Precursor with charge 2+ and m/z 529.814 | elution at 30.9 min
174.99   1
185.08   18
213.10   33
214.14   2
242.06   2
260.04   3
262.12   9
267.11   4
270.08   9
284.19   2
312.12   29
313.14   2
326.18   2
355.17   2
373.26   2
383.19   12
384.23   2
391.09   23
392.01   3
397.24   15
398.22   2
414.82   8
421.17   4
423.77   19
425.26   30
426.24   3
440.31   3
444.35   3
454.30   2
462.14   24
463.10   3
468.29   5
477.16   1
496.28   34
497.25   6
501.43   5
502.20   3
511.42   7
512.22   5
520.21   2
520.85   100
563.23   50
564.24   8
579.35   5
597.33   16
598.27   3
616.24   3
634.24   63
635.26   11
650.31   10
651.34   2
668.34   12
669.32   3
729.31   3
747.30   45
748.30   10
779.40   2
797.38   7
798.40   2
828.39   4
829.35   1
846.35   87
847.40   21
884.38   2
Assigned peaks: 520.85 (precursor-H2O++), 846.35 (y8), 634.24 (y6), 563.23 (y5), 747.30 (y7), 496.28 (b5), 213.10 (b2), 425.26 (b4), 312.12 (b3), 462.14 (y4), 391.09 (y3), 847.40 (y8 M+1), 423.77 (y8++), 185.08 (a2), 597.33 (b6), 397.24 (a4), 668.34 (b7), 635.26 (y6 M+1), 748.30 (y7 M+1), 650.31 (b7-H2O), 262.12 (y2), 414.82 (y8-H2O++), 564.24 (y5 M+1), 797.38 (b8), 497.25 (b5 M+1), 468.29 (a5), 579.35 (b6-H2O), 828.39 (y8-H2O), 426.24 (b4 M+1), 392.01 (y3 M+1), 463.10 (y4 M+1), 729.31 (y7-H2O), 616.24 (y6-H2O), 598.27 (b6 M+1), 669.32 (b7 M+1), 798.40 (b8 M+1), 884.38 (b9), 779.40 (b8-H2O), 284.19 (a3)
Ranked matches:
- LVVLATAESR - very high
Calculated mass: 1057.6132 Da
Matched intensity: 90%
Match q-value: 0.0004
Peptide ends: one end was not made by the enzyme
Residues the ladder does not order: L1-V2

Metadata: Experimental condition: run type: standard; material: synthetic tryptic peptide pool. Measured on Orbitrap Fusion ETD (CID). The fragment scans are low resolution (about ±0.5 m/z). No biological sample was used; the peptides were synthesised.